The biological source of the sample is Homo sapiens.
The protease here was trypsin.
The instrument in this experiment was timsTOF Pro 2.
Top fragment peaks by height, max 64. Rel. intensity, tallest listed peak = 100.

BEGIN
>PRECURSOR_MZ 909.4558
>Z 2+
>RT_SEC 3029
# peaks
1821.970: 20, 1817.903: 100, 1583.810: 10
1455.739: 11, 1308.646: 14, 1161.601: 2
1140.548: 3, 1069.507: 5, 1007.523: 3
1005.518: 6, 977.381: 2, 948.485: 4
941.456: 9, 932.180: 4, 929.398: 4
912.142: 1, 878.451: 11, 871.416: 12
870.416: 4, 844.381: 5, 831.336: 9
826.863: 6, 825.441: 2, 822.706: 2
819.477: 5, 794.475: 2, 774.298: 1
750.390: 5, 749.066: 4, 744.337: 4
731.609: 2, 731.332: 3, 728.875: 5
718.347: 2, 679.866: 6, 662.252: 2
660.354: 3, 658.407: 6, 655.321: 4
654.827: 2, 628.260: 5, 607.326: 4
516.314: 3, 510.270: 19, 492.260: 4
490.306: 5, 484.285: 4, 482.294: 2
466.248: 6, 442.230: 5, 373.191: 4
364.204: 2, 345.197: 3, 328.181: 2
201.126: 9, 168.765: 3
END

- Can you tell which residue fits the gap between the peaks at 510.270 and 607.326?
  The gap amounts to 97.056; the matching residue is proline (P) at residue mass 97.053.

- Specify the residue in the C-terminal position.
  That is lysine (K).

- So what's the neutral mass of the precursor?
  In daltons, 1816.897, from (m/z − 1.00728) × 2.

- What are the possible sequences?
  1) FSKFPAAQAPDPSETPK, 0.99

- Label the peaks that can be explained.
  - y3-NH3, 328.18
- b3-H2O, 345.20
- b4-H2O, 492.26
- b4, 510.27
- b5, 607.33
- y13++, 654.83
- b6-H2O, 660.35
- y8, 870.42
- y9, 941.46
- b9, 948.49
- y10, 1069.51
- y11, 1140.55
- y13, 1308.65
- y14, 1455.74
- y15, 1583.81
- parent, 1817.90

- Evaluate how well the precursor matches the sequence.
  With a calculated m/z of 909.4571, the error comes to -1.4 ppm.